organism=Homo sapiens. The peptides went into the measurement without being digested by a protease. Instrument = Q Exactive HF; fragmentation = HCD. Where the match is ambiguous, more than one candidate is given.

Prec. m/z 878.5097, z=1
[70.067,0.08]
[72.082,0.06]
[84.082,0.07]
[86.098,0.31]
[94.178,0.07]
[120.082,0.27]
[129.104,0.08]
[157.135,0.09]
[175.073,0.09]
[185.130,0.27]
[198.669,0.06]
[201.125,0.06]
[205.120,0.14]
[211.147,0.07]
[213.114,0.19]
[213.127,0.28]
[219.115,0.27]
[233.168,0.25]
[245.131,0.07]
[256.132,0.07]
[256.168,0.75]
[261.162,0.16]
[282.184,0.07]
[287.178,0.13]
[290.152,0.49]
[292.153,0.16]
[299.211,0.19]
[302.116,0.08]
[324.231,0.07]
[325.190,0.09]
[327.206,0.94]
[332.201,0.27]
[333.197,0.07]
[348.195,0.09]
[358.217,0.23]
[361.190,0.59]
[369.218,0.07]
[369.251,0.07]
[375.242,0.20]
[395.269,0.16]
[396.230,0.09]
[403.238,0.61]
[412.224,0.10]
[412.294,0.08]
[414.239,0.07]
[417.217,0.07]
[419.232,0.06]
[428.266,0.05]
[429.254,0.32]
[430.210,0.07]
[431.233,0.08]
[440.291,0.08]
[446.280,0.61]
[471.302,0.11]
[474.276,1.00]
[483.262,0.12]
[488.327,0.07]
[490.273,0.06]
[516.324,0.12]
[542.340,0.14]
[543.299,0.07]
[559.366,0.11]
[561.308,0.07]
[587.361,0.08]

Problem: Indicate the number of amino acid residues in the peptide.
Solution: 9 amino acid residues.

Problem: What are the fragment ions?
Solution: 205.12: y2 | 292.15: y3 | 185.13: b2 | 256.17: b3 | 327.21: b4 | 474.28: b5 | 587.36: b6 | 157.14: a2 | 299.21: a4 | 446.28: a5 | 559.37: a6 | 290.15: int(AAF) | 332.20: int(AFI) | 348.20: int(FIS) | 403.24: int(LAAF) | 419.23: int(AFIS) | 72.08: imm. V | 86.10: imm. L/I | 120.08: imm. F

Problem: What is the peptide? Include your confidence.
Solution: ALAAFISSV (confidence 0.99)

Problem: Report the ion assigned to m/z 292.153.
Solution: That peak, m/z 292.153, is y3: the last 3 residues (SSV), charge 1+.

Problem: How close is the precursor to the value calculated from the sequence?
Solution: A theoretical m/z of 878.4982 puts the error at +13.1 ppm.